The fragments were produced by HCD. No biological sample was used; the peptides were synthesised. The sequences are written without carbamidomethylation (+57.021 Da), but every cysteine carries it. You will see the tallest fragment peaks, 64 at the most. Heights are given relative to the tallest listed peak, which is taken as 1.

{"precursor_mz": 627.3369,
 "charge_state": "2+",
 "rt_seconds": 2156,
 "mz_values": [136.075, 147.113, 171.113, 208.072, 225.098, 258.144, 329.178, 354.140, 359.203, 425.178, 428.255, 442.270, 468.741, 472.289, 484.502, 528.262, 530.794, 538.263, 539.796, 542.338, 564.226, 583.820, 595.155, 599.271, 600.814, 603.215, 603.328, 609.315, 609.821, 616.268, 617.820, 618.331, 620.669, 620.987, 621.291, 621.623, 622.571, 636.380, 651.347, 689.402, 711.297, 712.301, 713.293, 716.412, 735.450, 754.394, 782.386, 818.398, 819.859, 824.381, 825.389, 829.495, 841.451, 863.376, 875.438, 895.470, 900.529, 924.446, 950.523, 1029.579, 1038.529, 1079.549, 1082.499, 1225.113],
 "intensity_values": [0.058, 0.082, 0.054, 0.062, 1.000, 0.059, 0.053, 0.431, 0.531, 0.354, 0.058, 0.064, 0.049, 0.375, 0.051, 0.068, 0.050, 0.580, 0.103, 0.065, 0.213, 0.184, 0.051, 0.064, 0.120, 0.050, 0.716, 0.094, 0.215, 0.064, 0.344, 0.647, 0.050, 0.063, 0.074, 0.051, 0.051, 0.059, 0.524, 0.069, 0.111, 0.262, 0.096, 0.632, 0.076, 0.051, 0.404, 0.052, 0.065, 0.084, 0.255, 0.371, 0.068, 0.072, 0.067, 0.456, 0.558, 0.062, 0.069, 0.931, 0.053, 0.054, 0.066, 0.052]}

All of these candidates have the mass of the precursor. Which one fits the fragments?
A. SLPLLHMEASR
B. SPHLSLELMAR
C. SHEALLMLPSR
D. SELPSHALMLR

C (SHEALLMLPSR).

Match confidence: 0.99
Peak labels: b2 (225.10), y9 (1029.58), y5 (603.33), precursor-H2O(2+) (618.33), y6 (716.41), b5 (538.26), y8 (900.53), y3 (359.20), b6 (651.35), b8 (895.47), b3 (354.14), b7 (782.39), y4 (472.29), y7 (829.50), b4 (425.18), y10(2+) (583.82), b10 (1079.55), a7 (754.39)